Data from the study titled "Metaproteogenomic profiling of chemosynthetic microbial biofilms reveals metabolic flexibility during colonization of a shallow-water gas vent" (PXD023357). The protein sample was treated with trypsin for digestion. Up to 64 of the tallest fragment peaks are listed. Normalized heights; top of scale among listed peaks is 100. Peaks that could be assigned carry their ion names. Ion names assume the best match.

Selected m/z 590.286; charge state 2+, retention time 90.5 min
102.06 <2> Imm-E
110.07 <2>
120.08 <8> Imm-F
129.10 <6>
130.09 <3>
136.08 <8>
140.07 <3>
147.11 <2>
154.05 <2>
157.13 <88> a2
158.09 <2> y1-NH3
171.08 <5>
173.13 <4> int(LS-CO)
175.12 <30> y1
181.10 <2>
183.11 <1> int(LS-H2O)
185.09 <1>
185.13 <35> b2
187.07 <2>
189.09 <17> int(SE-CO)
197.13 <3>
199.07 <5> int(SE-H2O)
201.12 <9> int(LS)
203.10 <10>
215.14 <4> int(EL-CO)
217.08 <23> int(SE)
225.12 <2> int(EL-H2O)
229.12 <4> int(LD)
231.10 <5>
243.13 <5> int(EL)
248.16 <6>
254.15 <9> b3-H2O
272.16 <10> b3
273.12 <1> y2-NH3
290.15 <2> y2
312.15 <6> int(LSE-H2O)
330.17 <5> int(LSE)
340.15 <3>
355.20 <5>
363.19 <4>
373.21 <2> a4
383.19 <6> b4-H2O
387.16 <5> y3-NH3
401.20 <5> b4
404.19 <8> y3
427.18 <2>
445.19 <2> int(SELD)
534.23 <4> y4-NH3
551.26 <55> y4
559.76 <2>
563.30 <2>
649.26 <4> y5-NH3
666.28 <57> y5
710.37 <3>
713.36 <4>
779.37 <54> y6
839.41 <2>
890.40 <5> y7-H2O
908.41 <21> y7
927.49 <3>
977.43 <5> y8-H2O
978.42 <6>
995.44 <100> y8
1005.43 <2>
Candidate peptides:
  ALSELDFNDR | 99%
PTMs: none
Formula: C50H78N14O19
Intensity explained: 86%
Bond coverage: 8 of 9
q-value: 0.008
Neutral mass: 1178.557 Da
Peptide ends: one end was not made by the enzyme